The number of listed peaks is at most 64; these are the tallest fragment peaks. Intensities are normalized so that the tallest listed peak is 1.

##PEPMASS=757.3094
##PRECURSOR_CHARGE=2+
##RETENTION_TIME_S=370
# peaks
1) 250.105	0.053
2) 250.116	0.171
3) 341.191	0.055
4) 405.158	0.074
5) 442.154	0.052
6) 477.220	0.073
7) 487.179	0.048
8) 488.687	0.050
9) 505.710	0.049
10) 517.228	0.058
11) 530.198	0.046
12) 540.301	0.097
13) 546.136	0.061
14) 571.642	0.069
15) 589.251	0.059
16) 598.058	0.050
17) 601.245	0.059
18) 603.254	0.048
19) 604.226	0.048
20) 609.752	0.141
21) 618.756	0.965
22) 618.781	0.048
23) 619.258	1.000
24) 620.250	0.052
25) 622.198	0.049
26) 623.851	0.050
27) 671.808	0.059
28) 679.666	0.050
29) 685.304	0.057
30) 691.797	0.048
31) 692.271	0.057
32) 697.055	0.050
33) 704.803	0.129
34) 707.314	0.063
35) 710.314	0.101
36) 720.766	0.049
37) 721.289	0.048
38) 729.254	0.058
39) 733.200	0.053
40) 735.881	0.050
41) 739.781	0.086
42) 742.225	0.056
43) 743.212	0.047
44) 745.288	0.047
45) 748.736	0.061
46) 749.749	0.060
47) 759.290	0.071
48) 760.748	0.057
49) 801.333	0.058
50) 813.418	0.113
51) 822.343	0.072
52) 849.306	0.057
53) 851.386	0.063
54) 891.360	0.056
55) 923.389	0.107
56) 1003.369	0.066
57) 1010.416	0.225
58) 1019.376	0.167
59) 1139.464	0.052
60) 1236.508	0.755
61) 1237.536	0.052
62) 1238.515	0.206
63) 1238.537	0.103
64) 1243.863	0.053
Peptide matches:
#1 NYPESTDTESGDAK | 0.90
PTMs: none | Elemental formula: C61H92N16O29 | Calculated mass: 1512.6216 Da | Precursor mass error: -11.5 ppm | Explained intensity: 58% | Backbone bonds with an ion: 7 of 13 | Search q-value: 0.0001 | Precursor neutral mass: 1512.604 Da
Ions assigned:
y12++ M+1	619.258
y12++	618.756
y12	1236.508
y10	1010.416
a2	250.116
b9-H2O	1019.376
y12-H2O++	609.752
y9	923.389
STDT internal	405.158
y5	477.220
y8	822.343
y7	707.314
y6-NH3	589.251
b6	692.271
y11	1139.464
y10++	505.710
b4-NH3	487.179

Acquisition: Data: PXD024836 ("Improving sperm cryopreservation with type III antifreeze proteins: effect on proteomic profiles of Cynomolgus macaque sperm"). Conditions of this sample: organism: Macaca fascicularis; material: sperm. Proteins were subjected to digestion with trypsin. Spectra were acquired on timsTOF Pro.